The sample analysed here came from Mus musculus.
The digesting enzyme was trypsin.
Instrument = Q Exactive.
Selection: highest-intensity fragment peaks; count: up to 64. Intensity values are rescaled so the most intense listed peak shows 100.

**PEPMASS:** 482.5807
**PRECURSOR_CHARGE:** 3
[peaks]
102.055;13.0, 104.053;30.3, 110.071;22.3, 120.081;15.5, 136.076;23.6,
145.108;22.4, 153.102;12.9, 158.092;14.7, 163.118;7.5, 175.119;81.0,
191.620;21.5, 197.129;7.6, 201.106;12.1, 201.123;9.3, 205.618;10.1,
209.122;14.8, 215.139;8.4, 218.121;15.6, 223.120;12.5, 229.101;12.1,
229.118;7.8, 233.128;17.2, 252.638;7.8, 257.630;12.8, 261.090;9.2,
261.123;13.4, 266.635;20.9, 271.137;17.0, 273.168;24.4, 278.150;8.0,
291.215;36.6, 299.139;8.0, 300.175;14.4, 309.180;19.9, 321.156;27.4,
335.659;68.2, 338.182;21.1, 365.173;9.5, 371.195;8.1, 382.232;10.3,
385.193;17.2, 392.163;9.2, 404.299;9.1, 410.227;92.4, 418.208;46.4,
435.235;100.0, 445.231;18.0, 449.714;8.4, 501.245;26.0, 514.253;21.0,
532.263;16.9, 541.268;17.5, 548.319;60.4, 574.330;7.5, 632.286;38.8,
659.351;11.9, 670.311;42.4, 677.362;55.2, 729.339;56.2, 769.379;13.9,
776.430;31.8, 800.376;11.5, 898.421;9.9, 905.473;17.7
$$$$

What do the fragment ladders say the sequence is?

Precursor m/z 482.5807 at 3+ works out to 1444.720 Da neutral mass.

The y-ion series, read from the C-terminus, with a start of 19.018 (water plus a proton):
y1 175.119: +156.101 = R
y2 338.182: +163.063 = Y
y3 435.235: +97.053 = P
y4 548.319: +113.084 = L/I
y5 677.362: +129.043 = E
y6 776.430: +99.068 = V
y7 905.473: +129.043 = E
From the last y ion up to MH+: 540.25 = an unresolved gap

b series from the N-terminal end, starting value H+ (1.007):
b1 273.168: +272.161 = Q with the terminal +144.10
b2 410.227: +137.059 = H
b3 541.268: +131.041 = M
b4 670.311: +129.043 = E
b5 769.379: +99.068 = V
b6 898.421: +129.042 = E

The peptide [iTRAQ4plex]-QHMEVELPYR is the match, with a theoretical mass of 1444.725 Da. The ladders do not distinguish L from I.

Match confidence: very high
Ion assignments: [(175.119, "y1+ +R"), (338.182, "y2+ +Y"), (435.235, "y3+ +P"), (218.121, "y3++"), (548.319, "y4+ +L"), (677.362, "y5+ +E"), (776.430, "y6+ +V"), (905.473, "y7+ +E"), (273.168, "b1+ +[iTRAQ4plex]-Q"), (410.227, "b2+ +H"), (205.618, "b2++"), (541.268, "b3+ +M"), (271.137, "b3++"), (670.311, "b4+ +E"), (335.659, "b4++"), (769.379, "b5+ +V"), (385.193, "b5++"), (898.421, "b6+ +E"), (449.714, "b6++"), (158.092, "y1-NH3+"), (321.156, "y2-NH3+"), (418.208, "y3-NH3+"), (659.351, "y5-H2O+"), (382.232, "a2+"), (201.123, "int(EV-CO)"), (229.118, "int(EV)"), (233.128, "int(PY-CO)"), (261.090, "int(ME)"), (261.123, "int(PY)"), (102.055, "imm E"), (104.053, "imm M"), (110.071, "imm H"), (136.076, "imm Y"), (145.108, "whole tag")]